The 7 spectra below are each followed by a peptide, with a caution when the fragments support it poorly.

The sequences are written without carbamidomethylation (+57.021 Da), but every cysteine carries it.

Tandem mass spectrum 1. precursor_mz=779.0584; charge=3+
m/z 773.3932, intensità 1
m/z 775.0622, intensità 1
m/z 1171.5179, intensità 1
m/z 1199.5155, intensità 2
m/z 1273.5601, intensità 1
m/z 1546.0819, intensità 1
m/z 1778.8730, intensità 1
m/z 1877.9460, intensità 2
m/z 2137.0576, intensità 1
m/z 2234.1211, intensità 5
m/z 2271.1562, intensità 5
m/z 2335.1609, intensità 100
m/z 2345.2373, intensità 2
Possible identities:
- TPLM[+15.9949]VASCEGHLSTVEFLLSK (about even)
Ions assigned: 2137.0576 y19 | 2234.1211 y20 | 1199.5155 b11 | 1171.5179 a11 | 773.3932 prec-NH3³⁺ | 2335.1609 prec

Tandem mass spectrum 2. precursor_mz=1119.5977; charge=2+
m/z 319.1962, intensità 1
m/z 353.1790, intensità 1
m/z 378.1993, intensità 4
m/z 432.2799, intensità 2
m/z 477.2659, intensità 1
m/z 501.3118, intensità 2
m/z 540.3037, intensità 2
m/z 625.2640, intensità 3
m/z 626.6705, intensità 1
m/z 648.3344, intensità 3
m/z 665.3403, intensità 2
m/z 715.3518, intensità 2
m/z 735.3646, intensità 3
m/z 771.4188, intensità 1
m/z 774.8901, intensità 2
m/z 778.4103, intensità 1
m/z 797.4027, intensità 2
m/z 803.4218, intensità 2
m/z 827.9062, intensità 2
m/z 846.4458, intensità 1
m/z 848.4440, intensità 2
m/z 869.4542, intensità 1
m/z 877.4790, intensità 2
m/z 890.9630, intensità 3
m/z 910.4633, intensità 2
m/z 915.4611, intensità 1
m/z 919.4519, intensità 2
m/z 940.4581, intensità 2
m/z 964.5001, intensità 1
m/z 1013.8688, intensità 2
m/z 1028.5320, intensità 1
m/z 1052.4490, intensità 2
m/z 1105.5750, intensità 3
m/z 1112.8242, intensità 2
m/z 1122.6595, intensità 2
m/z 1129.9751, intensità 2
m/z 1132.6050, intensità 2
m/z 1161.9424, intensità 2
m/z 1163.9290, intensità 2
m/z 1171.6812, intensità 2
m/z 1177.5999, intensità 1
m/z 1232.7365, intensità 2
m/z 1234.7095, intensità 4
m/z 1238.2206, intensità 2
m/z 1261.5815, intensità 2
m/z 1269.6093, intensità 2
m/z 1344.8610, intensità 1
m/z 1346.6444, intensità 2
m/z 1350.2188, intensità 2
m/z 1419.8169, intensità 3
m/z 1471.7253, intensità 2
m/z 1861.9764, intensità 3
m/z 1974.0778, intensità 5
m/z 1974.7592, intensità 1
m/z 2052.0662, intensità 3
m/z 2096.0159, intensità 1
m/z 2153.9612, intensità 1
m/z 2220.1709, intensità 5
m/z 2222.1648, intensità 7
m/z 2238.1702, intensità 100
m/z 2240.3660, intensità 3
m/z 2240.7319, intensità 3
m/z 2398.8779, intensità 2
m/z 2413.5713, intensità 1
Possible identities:
- TYLVGNSLTLADLCVWATLK (highly likely)
PTMs: only the fixed ones; Precursor error: +1.9 ppm; Protein: Bifunctional glutamate/proline--tRNA ligase (Eprs1, Q8CGC7); Residues: 110-129
Ions assigned: 432.2799 y4 | 1105.5750 y9 | 1974.0778 y18 | 378.1993 b3 | 477.2659 b4 | 648.3344 b6 | 735.3646 b7 | 848.4440 b8 | 2238.1702 prec

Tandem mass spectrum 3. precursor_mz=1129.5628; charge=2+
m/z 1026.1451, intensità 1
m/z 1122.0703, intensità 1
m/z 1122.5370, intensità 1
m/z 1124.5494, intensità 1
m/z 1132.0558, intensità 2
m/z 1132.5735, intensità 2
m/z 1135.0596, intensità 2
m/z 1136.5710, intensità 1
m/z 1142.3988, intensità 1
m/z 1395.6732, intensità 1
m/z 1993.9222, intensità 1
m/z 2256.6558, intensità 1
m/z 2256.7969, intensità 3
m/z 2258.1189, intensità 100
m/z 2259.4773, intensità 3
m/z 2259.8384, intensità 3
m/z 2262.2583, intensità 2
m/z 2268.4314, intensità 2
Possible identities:
- TSLGQHLQFFYADLTYPTR (about even)
Ions assigned: 2258.1189 prec

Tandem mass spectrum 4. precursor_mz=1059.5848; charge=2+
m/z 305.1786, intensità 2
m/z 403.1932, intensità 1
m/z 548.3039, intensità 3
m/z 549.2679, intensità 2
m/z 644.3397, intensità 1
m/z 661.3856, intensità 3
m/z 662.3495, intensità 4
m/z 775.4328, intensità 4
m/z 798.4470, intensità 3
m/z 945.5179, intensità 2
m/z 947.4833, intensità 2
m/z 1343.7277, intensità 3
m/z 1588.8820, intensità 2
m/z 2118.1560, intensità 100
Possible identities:
- FSSVQLLGDLLFHISGVTGK (highly likely)
PTMs: none; Precursor error: +1.4 ppm; Protein: Stalled ribosome sensor GCN1 (Gcn1, E9PVA8); Residues: 1833-1852
Ions assigned: 305.1786 y3 | 548.3039 y6 | 661.3856 y7 | 798.4470 y8 | 945.5179 y9 | 1343.7277 y13 | 549.2679 b5 | 662.3495 b6 | 775.4328 b7 | 947.4833 b9 | 403.1932 b4-H2O | 644.3397 b6-H2O | 2118.1560 prec

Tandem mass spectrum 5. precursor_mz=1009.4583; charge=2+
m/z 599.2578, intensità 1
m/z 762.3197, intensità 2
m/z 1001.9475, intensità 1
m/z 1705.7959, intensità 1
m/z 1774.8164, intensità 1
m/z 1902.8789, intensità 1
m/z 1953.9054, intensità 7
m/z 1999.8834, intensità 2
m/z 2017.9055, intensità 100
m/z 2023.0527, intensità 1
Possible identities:
- DQAHFYFSQM[+15.9949]PQIFDK (highly likely)
PTMs: oxidation on M10; Precursor error: -1.0 ppm; Protein: Cdc42-interacting protein 4 (Trip10, Q8CJ53); Residues: 200-215
Ions assigned: 1774.8164 y14 | 1902.8789 y15 | 599.2578 b5 | 762.3197 b6 | 2017.9055 prec

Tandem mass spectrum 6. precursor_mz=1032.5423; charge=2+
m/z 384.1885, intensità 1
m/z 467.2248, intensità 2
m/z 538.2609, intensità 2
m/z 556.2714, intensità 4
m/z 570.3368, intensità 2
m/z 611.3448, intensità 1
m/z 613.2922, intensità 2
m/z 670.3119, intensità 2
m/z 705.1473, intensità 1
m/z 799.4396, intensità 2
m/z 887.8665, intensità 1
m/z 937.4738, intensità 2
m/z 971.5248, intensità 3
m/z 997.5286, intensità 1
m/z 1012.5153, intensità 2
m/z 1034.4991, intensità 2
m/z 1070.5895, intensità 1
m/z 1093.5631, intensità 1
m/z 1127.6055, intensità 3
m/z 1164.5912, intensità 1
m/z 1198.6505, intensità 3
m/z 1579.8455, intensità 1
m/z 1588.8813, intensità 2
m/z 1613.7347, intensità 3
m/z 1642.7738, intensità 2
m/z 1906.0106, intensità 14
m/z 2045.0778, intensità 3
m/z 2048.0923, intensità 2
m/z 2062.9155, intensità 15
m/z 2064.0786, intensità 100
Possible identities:
- ASPAGTAGGPVAGVATAGTGPVAAR (almost certain)
PTMs: none; Precursor error: -2.9 ppm; Protein: Transcription initiation factor TFIID subunit 10 (Taf10, Q8K0H5); Residues: 43-67
Ions assigned: 570.3368 y6 | 799.4396 y9 | 971.5248 y11 | 1070.5895 y12 | 1127.6055 y13 | 1198.6505 y14 | 1579.8455 y19 | 1906.0106 y23 | 384.1885 b5 | 556.2714 b7 | 613.2922 b8 | 670.3119 b9 | 937.4738 b12 | 1093.5631 b14 | 1164.5912 b15 | 467.2248 b6-H2O | 538.2609 b7-H2O | 2064.0786 prec

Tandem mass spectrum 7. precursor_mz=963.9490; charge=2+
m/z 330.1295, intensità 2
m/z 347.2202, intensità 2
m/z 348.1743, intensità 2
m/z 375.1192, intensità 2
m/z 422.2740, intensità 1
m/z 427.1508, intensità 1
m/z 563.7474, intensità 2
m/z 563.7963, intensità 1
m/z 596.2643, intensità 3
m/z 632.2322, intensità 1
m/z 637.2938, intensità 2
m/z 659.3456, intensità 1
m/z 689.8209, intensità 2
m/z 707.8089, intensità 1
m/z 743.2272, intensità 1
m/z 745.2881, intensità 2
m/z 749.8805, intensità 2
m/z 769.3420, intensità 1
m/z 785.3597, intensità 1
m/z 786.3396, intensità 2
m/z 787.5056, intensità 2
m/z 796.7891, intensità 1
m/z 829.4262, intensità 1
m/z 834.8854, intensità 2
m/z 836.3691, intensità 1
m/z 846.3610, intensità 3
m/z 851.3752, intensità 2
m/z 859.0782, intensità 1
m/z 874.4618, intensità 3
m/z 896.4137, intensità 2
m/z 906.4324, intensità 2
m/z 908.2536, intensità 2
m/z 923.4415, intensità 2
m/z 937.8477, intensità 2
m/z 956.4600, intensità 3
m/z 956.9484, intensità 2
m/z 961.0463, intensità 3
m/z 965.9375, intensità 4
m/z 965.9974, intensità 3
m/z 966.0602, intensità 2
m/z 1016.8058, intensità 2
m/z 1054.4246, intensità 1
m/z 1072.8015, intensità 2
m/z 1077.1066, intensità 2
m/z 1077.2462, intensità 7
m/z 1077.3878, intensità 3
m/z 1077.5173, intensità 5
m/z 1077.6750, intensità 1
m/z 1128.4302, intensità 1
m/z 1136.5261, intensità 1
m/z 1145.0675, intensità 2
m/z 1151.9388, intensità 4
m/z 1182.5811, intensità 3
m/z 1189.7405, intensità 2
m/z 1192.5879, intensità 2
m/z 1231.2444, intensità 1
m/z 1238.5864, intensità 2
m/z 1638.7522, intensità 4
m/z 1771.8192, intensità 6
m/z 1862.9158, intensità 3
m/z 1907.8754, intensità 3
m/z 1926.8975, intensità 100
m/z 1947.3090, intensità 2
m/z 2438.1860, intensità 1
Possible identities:
- AADVDCLTLGQYM[+15.9949]QPTK (about even)
Ions assigned: 1182.5811 y10 | 632.2322 b6 | 846.3610 b8 | 1926.8975 prec

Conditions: The sample was prepared from Mus musculus. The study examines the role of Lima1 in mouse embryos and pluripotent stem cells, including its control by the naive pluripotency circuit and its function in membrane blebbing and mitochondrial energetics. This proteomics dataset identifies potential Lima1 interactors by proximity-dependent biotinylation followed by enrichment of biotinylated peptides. Proteins were subjected to digestion with trypsin. Mass spectrometer: timsTOF Pro. Where isotope peaks gave a fragment's charge, it was converted to its singly charged m/z.